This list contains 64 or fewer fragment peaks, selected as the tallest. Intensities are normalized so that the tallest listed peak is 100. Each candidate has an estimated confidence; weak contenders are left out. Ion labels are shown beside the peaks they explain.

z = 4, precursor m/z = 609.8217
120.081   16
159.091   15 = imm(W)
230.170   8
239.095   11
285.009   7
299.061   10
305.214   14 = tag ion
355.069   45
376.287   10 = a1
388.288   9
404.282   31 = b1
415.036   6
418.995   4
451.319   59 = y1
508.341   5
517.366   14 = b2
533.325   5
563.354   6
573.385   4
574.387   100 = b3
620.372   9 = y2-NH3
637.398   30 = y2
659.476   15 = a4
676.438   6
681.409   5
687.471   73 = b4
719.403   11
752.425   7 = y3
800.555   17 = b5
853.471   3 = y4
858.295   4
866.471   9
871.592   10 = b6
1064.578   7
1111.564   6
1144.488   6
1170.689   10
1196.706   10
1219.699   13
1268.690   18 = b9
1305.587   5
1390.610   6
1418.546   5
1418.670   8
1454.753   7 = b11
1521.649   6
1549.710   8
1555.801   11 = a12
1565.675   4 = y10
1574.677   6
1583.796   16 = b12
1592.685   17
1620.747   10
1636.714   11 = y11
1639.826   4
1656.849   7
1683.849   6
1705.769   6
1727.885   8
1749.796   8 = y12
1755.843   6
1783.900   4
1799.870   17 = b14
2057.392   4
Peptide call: (tmtpro)-VLGILAMIDEGETDWK(tmtpro) plus a calcium ion in place of two protons (+37.947 Da), site not determined
Probability correct: 90%
Source protein: Inorganic pyrophosphatase (Ppa1, Q9D819); Taxon: Mus musculus; Precursor neutral mass: 2435.258 Da

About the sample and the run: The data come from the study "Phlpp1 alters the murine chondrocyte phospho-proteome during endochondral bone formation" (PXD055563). Sample origin: Mus musculus. The sample: material: chondrocytes; extract: total protein (unenriched); fraction: 03. The digestion used trypsin. Spectrometer: Orbitrap Fusion Lumos.